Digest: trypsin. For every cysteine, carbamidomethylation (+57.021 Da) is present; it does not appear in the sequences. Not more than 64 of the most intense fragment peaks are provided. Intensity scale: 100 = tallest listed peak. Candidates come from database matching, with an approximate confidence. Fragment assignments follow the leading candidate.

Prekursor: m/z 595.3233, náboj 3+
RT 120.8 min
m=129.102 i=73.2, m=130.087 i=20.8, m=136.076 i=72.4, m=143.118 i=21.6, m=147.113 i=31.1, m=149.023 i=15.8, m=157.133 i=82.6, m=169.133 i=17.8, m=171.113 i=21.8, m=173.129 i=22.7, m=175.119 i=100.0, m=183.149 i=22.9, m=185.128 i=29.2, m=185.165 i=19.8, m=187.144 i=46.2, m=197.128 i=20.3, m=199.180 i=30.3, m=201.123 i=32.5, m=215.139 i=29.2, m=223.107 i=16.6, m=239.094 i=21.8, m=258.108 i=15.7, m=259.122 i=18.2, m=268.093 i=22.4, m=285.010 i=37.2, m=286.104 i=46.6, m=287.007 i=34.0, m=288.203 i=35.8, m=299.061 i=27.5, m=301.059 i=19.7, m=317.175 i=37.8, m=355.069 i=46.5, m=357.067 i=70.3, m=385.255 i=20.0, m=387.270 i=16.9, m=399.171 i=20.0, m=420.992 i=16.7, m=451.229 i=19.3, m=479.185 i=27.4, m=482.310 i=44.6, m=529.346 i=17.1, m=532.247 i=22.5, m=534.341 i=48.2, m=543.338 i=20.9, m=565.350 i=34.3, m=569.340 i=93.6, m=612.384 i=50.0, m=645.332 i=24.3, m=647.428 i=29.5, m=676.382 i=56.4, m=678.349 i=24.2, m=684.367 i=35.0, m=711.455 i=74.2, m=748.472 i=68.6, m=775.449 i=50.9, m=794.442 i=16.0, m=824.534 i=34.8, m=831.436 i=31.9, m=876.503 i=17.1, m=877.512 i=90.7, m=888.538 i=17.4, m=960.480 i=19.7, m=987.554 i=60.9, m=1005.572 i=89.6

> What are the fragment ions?
175.119 is y1 +R, 288.203 is y2 +L, 385.255 is y3 +P, 482.310 is y4 +P, 569.340 is y5 +S, 684.367 is y6 +D, 831.436 is y7 +F, 960.480 is y8 +E, 201.123 is b2 +SL, 173.129 is a2

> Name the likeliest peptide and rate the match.
SLKPIDGIEFDSPPLR (99%)

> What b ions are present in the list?
b2.

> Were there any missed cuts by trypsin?
None were missed.